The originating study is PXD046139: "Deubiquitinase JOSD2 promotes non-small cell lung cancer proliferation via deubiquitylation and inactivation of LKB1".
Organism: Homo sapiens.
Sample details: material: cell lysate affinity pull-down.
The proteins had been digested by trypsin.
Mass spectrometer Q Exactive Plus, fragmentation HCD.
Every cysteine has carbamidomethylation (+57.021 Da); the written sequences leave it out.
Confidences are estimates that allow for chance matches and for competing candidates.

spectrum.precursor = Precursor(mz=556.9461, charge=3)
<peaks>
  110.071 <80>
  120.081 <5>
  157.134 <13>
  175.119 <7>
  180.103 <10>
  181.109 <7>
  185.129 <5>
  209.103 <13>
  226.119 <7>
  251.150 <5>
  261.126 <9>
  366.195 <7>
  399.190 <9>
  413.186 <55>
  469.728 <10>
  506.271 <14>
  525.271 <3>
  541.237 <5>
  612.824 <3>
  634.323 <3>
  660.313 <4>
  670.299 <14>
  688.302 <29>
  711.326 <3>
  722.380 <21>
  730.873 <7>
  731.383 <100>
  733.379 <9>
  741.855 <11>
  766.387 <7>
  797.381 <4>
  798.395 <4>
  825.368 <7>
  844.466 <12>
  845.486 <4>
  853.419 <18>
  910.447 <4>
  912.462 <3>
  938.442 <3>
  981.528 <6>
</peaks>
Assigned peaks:
m/z 110.071: imm H
m/z 120.081: imm F
m/z 175.119: y1
m/z 181.109: a2
m/z 209.103: b2
m/z 226.119: int. PQ
m/z 251.150: int. HL
m/z 366.195: y6(2+)
m/z 413.186: b8(2+)
m/z 469.728: b9(2+)
m/z 506.271: y4
m/z 541.237: b6
m/z 634.323: y5
m/z 660.313: a7
m/z 670.299: b7-H2O
m/z 688.302: b7
m/z 730.873: y13(2+)
m/z 731.383: y6
m/z 766.387: y14(2+)
m/z 825.368: b8
m/z 844.466: y7
m/z 910.447: a9
m/z 938.442: b9
m/z 981.528: y8
Best candidate: HASGTSFHLPQPSFR
Reliability: firm
Elemental formula: C75H109N23O21 | Monoisotopic mass: 1667.8168 Da | Error: -0.2 ppm | Backbone bonds with an ion: 9 of 14 | Taxon: Homo sapiens | Neutral mass: 1667.816 Da